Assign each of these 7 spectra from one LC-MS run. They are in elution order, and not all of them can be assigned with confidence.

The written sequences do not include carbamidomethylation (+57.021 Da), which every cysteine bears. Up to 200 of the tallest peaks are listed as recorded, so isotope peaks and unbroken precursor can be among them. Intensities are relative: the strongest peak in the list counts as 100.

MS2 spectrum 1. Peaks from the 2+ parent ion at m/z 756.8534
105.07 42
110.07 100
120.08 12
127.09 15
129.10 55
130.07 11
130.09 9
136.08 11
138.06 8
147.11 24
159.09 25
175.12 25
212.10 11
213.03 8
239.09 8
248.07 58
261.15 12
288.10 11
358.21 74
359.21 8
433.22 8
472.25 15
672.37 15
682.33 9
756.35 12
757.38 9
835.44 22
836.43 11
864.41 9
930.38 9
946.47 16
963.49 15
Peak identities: none
Sequence: no confident match

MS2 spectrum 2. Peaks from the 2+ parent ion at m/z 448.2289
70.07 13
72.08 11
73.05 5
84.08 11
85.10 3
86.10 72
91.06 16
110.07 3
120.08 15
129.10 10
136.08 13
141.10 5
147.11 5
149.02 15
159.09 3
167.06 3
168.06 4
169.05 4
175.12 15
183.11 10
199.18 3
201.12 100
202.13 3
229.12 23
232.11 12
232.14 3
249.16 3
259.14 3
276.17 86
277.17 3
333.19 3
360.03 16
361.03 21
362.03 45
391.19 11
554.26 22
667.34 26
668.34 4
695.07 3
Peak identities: 175.12 -> y1 +R | 276.17 -> y2 +T | 391.19 -> y3 +D | 554.26 -> y4 +Y | 667.34 -> y5 +L | 229.12 -> b2 +DL | 259.14 -> y2-NH3 | 201.12 -> a2 | 86.10 -> imm L/I | 136.08 -> imm Y | 202.13 -> a2 isotope | 277.17 -> y2 isotope | 668.34 -> y5 isotope
Sequence: DLLYDTR
Reliability: 0.90
Modifications: none
Molecular formula: C39H62N10O14
Calculated mass: 894.4447 Da
Error: -1.6 ppm

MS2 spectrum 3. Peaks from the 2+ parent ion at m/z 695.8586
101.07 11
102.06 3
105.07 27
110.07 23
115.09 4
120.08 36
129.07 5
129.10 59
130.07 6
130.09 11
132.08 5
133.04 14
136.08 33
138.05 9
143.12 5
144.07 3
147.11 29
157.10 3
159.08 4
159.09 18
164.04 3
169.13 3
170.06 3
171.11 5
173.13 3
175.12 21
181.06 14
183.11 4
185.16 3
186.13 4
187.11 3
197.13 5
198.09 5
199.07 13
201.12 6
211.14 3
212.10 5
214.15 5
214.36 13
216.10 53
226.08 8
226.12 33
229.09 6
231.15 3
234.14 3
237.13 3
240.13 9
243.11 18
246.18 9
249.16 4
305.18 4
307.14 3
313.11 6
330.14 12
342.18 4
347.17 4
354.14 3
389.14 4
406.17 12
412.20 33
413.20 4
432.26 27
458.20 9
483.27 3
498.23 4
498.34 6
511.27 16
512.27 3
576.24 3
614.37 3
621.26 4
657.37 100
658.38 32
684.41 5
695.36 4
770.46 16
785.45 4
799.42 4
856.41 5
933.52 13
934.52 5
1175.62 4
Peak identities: none
Sequence: none found

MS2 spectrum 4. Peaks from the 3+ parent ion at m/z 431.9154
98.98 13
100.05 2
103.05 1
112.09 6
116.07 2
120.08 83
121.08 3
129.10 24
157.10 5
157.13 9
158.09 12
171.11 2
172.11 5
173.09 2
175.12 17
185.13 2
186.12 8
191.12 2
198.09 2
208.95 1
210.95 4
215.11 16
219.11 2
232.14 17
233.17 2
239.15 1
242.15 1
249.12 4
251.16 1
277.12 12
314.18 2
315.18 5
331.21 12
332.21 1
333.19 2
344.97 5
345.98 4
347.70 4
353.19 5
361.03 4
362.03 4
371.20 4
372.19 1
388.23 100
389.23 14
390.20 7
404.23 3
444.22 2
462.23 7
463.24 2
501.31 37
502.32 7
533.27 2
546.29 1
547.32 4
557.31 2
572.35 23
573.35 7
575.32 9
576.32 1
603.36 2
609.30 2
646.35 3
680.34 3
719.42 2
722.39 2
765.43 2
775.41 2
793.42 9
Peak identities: 175.12 -> y1 +R | 388.23 -> y3 +NV | 501.31 -> y4 +I | 251.16 -> y4++ | 389.23 -> y10+++ | 609.30 -> b5 | 680.34 -> b6 +A | 793.42 -> b7 +L | 158.09 -> y1-NH3 | 371.20 -> y3-NH3 | 775.41 -> b7-H2O | 765.43 -> a7 | 112.09 -> imm R-NH3 | 502.32 -> y4 isotope
Sequence: QTLEHALINVR
Reliability: 0.40

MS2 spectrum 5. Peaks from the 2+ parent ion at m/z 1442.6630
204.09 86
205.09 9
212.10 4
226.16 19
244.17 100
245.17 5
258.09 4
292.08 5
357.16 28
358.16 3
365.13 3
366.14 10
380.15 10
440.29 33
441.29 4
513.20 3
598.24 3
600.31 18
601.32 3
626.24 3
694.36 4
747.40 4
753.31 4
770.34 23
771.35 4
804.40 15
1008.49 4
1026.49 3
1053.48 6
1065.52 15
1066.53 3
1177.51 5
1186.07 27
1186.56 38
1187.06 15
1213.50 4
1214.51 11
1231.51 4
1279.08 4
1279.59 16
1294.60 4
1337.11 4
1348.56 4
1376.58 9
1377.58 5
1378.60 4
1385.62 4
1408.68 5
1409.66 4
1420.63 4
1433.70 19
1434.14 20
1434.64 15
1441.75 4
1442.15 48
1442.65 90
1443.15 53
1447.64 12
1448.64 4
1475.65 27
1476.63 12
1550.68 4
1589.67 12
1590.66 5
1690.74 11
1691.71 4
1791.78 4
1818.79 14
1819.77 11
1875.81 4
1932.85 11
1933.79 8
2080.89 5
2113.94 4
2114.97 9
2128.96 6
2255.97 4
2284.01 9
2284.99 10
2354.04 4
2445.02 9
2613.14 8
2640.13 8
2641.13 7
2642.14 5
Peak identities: none
Sequence: unknown

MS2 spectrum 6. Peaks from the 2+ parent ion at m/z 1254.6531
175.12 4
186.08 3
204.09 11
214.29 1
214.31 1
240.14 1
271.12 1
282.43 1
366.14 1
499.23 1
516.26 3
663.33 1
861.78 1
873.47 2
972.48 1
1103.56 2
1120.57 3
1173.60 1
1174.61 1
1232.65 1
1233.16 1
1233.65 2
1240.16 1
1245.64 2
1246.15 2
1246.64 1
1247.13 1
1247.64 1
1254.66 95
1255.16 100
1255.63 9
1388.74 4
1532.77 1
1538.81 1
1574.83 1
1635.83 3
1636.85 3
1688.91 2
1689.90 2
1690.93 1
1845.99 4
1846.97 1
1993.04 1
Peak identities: none
Sequence: no peptide assigned

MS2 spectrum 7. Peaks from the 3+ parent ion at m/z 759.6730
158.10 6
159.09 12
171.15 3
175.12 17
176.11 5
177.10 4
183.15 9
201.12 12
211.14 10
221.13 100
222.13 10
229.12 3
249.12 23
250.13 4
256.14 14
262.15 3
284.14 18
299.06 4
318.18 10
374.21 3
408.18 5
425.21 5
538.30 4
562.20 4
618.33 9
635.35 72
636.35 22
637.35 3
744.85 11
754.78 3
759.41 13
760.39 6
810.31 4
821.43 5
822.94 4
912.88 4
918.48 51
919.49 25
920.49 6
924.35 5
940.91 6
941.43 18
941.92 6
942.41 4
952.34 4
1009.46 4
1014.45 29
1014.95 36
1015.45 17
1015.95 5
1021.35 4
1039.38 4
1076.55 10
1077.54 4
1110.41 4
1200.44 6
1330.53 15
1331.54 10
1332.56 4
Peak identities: none
Sequence: unidentified

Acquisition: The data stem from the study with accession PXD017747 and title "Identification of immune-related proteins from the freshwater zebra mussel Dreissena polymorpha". Species: Dreissena polymorpha. Protein digestion was performed with trypsin. The measurements were made on Q Exactive HF.